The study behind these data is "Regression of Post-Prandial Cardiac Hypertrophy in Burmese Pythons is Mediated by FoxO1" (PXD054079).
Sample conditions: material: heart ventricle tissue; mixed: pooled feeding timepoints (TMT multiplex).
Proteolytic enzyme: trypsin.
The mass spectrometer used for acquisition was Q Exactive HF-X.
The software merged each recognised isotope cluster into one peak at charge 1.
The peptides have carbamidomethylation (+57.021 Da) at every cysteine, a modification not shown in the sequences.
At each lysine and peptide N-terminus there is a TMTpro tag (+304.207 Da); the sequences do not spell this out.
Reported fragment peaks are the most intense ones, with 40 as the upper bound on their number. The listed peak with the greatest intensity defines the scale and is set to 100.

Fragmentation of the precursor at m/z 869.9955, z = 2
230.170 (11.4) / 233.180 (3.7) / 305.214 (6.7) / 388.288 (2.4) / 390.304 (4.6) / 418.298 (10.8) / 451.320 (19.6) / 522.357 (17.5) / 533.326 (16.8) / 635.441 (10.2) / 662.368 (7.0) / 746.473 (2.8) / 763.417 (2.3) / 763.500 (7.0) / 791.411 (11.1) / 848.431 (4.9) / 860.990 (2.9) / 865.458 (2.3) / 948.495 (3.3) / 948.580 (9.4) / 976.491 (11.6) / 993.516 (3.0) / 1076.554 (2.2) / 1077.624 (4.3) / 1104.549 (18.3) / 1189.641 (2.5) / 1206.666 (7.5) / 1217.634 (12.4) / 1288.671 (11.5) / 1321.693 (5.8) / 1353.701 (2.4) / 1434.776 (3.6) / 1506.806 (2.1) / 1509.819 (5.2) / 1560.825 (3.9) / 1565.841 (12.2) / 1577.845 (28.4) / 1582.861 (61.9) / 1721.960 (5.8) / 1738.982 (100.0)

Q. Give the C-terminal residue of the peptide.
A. That is lysine (K).

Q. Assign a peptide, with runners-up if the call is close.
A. LDEEGQQLAK - 0.99

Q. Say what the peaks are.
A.
- y1 +K, 451.320
- y2 +A, 522.357
- y3 +L, 635.441
- y4 +Q, 763.500
- y6 +GQ, 948.580
- y7 +E, 1077.624
- y8 +E, 1206.666
- y9 +D, 1321.693
- b1 +L, 418.298
- b2 +D, 533.326
- b3 +E, 662.368
- b4 +E, 791.411
- b5 +G, 848.431
- b6 +Q, 976.491
- b7 +Q, 1104.549
- b8 +L, 1217.634
- b9 +A, 1288.671
- y4-17, 746.473
- y8-17, 1189.641
- a1, 390.304
- a4, 763.417
- a6, 948.495
- a7, 1076.554
- prec-18^2, 860.990
- prec, 1738.982
- intact tag, 305.214

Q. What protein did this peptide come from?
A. Spectrin beta chain, erythrocytic-like (LOC103067093, A0A9F2WA83), residues 1053 to 1062.

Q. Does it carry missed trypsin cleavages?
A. It has none.

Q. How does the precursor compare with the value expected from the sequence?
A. Against the calculated m/z of 869.9952, the error is +0.4 ppm.

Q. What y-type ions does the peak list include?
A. y1, y2, y3, y4, y6, y7, y8 and y9.